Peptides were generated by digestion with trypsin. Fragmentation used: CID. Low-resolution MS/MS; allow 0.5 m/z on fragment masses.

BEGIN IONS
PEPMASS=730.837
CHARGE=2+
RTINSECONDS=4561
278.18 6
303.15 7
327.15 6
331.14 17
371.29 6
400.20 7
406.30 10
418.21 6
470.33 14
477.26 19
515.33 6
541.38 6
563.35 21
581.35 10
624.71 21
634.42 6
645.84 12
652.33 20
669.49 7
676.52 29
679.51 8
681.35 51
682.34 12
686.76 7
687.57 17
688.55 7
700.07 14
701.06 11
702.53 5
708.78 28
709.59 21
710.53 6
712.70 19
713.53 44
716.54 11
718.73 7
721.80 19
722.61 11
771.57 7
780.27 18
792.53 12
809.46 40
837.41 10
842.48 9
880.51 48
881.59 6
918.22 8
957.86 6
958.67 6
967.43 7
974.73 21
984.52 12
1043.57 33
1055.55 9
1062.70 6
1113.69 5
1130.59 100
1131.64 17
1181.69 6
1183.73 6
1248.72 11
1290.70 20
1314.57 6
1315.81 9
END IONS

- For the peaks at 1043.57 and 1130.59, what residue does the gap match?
  That is a gap of 87.02, so it matches serine (S) (residue mass 87.03).

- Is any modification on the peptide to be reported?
  Yes (carbamidomethylation on the N-terminus and carbamidomethylation on C2).

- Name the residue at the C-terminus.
  It is lysine (K).

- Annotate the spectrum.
  278.18 is y2, 406.30 is y3, 477.26 is y4, 681.35 is y6, 809.46 is y7, 880.51 is y8, 1043.57 is y9, 1130.59 is y10, 1290.70 is y11, 645.84 is y11^2+, 331.14 is b2, 418.21 is b3, 581.35 is b4, 652.33 is b5, 780.27 is b6, 837.41 is b7, 984.52 is b8, 1055.55 is b9, 1183.73 is b10, 1314.57 is b11, 1113.69 is y10-NH3, 400.20 is b3-H2O, 563.35 is b4-H2O, 634.42 is b5-H2O, 967.43 is b8-NH3, 303.15 is a2, 721.80 is precursor-H2O^2+, 682.34 is y6 isotope, 881.59 is y8 isotope, 1131.64 is y10 isotope

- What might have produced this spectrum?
  (cam)-IC(cam)SYAQGFAQMK
Certainty: 0.85

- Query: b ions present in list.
  b2, b3, b4, b5, b6, b7, b8, b9, b10 and b11.